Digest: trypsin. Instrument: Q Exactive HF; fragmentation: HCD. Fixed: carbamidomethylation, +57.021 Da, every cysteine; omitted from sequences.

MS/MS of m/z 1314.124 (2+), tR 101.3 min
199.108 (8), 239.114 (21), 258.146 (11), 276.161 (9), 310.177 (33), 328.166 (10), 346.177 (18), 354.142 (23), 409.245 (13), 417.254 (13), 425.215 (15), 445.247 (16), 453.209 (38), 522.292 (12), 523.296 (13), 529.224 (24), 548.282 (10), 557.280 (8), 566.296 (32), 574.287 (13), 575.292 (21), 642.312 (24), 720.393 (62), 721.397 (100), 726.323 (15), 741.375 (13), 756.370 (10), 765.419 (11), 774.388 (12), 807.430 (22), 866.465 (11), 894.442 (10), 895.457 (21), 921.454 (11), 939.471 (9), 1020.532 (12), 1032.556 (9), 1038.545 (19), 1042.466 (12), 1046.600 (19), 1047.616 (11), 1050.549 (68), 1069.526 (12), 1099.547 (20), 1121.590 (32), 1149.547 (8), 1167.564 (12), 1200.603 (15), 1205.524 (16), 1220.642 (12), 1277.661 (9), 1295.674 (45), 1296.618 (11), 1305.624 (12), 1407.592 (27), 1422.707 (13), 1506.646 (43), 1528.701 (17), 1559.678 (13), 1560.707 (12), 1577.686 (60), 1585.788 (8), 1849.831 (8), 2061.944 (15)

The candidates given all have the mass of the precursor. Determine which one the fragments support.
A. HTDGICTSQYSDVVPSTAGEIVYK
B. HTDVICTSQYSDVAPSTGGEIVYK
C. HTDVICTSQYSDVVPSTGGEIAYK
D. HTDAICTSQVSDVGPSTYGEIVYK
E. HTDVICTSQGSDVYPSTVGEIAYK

(B)

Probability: 0.99
Peak assignments:
- y2, 310.177
- y3, 409.245
- y7, 765.419
- y8, 866.465
- y10, 1050.549
- y11, 1121.590
- y12, 1220.642
- y14, 1422.707
- y15, 1585.788
- y19, 2061.944
- b2, 239.114
- b3, 354.142
- b4, 453.209
- b5, 566.296
- b6, 726.323
- b9, 1042.466
- b10, 1205.524
- b12, 1407.592
- b13, 1506.646
- b14, 1577.686
- y10-18, 1032.556
- b5-18, 548.282
- b14-18, 1559.678
- a4, 425.215
- prec-17^2+, 1305.624
- internal PSTGGE, 529.224